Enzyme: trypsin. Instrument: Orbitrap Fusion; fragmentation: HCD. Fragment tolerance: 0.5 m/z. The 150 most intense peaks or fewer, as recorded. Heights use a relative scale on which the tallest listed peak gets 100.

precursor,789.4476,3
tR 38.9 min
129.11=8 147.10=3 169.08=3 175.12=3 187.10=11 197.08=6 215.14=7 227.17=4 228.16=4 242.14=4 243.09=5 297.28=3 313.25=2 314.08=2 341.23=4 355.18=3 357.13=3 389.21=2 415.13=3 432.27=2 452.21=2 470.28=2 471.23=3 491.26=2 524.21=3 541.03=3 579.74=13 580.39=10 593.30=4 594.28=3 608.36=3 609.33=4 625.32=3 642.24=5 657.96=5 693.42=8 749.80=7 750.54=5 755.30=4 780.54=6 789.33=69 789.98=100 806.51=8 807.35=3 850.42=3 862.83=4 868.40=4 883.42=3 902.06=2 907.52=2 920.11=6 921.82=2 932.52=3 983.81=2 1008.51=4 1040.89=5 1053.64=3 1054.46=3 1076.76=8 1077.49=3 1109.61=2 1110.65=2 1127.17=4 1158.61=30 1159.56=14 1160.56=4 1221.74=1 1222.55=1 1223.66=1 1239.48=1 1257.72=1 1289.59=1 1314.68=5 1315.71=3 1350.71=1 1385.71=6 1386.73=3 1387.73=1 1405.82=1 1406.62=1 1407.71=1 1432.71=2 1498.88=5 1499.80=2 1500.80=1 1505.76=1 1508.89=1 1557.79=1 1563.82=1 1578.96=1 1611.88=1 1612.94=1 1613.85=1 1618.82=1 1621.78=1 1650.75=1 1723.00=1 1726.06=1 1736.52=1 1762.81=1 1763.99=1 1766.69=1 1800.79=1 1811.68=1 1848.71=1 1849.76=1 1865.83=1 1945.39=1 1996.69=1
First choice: ITANQNLIIAGVPESEKAKIEK
Match confidence: very high, 99%
Could also be: none found
Formula: C104H180N28O34; Theoretical neutral mass: 2365.3217 Da; Matched intensity: 40%; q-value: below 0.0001; Observed mass: 2365.321 Da
Ions assigned:
y10: 1158.61
y10 iso1: 1159.56
y10++: 579.74
a2: 187.10
y15++: 806.51
y1-H2O: 129.11
y13++: 693.42
y20++: 1076.76
b2: 215.14
y14++: 749.80
y13: 1385.71
y17++: 920.11
b2-H2O: 197.08
y14: 1498.88
b6: 642.24
y12++: 657.96
y12: 1314.68
y19++: 1040.89
b7: 755.30
b8: 868.40
y16++: 862.83
y21++: 1127.17
y8: 932.52
y13 iso1: 1386.73
b6-NH3: 625.32
y1: 147.10
y12 iso1: 1315.71
b8-H2O: 850.42
y14 iso1: 1499.80
b21++: 1110.65
b9++: 491.26
b11: 1109.61
y3: 389.21
y11: 1257.72
y15 iso1: 1612.94
y15: 1611.88
b16: 1650.75